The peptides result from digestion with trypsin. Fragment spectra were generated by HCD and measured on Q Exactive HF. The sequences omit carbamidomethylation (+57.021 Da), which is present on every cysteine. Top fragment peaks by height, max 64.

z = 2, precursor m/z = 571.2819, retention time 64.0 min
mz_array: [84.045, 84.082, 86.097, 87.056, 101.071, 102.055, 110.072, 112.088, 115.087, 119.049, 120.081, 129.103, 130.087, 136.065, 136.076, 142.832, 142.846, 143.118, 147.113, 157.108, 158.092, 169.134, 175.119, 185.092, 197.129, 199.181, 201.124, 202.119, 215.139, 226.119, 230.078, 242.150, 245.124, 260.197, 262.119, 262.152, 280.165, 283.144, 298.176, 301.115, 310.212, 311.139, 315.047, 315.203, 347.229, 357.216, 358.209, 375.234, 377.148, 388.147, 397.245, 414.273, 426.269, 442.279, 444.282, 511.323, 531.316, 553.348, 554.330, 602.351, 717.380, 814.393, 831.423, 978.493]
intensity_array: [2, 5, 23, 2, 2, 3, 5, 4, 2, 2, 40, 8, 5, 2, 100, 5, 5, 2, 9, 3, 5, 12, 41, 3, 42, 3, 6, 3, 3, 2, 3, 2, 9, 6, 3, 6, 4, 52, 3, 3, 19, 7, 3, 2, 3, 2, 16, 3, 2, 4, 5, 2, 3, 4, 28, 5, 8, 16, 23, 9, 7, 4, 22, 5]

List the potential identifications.
YFNDASPSLK (99%)

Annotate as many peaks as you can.
ion	m/z
imm. K-NH3	84.082
imm. L/I	86.097
imm. N	87.056
imm. F	120.081
y1-H2O	129.103
y1-NH3	130.087
imm. Y	136.076
y1	147.113
int(SP)	185.092
int(SL)	201.124
int(ND)	230.078
y2	260.197
int(FN)	262.119
int(PSL-H2O)	280.165
a2	283.144
int(PSL)	298.176
int(NDA)	301.115
b2	311.139
y3	347.229
int(FND)	377.148
int(NDAS)	388.147
y4-H2O	426.269
y4	444.282
y5	531.316
y6	602.351
y7	717.380
y8-NH3	814.393
y8	831.423
y9	978.493

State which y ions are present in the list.
y1, y2, y3, y4, y5, y6, y7, y8 and y9.

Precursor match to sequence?
Compared with the calculated m/z (571.2798), the error amounts to +3.6 ppm.

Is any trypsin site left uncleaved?
It has none.